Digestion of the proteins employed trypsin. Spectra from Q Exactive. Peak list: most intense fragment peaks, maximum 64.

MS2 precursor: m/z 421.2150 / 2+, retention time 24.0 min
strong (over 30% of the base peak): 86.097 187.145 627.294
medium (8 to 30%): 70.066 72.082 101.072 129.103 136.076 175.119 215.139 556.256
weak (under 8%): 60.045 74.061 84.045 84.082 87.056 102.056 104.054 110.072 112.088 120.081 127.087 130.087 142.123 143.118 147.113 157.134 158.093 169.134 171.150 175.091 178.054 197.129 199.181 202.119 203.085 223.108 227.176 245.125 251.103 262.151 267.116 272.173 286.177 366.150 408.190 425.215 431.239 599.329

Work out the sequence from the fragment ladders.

The precursor m/z of 421.2150 at charge 2+ translates to a neutral mass of 840.415 Da.

Reading from the C-terminal end, the y series starts at water plus a proton (19.018):
y1 175.119: +156.101 = R
y2 262.151: +87.032 = S
y3 425.215: +163.064 = Y
y4 556.256: +131.041 = M
y5 627.294: +71.038 = A
From the end of the y ladder to the whole peptide (MH+): 214.13 = perhaps L/I + T (order unknown)

Series: b; read from: N-terminus; start: a proton (1.007):
b2 215.139: +214.132 = perhaps L/I + T (order unknown)
b3 286.177: +71.038 = A

These singly charged ions give only part of the sequence: [214.132 Da]AMYSR.

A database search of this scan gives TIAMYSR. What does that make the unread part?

- TI: calculated 214.132, observed 214.132
Peptide mass: 840.416 Da (calculated).

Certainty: 99%
Ion assignments:
175.119 y1
262.151 y2
425.215 y3
556.256 y4
627.294 y5
215.139 b2
286.177 b3
158.093 y1-NH3
245.125 y2-NH3
408.190 y3-NH3
197.129 b2-H2O
74.061 a1
187.145 a2
175.091 internal-AM-CO
203.085 internal-AM
223.108 internal-YS-CO
251.103 internal-YS
366.150 internal-AMY
60.045 imm(S)
86.097 imm(L/I)
104.054 imm(M)
112.088 imm(R-NH3)
136.076 imm(Y)